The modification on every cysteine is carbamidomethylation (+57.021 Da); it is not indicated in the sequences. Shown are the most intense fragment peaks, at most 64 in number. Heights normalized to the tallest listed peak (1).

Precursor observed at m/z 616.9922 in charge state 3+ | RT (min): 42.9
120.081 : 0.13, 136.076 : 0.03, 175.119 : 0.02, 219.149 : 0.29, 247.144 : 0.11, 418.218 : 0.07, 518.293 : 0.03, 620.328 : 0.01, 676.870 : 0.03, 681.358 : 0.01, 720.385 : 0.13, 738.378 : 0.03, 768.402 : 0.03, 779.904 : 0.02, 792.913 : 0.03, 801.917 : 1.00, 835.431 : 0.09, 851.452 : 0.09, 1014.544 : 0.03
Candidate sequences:
- FVYSLRFTPGYTIER 99%
Chemical formula: C88H129N21O23
Theoretical neutral mass: 1847.9570 Da
Mass error: -1.2 ppm
Cleavages seen: 10 of 14
Stretches of unproven order: R6-T8, T12-E14
Fragment matches: y(1) (175.12) | y(4) (518.29) | y(5) (681.36) | y(6) (738.38) | y(7) (835.43) | y(7)++ (418.22) | y(10)++ (620.33) | y(11)++ (676.87) | y(12)++ (720.39) | y(13)++ (801.92) | y(14)++ (851.45) | b(2) (247.14) | b(8) (1014.54) | y(13)-H2O++ (792.91) | a(2) (219.15) | F immonium (120.08) | Y immonium (136.08)

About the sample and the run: Sample conditions: run type: standard. The technique used to fragment the peptides was HCD. No biological sample was used; the peptides were synthesised.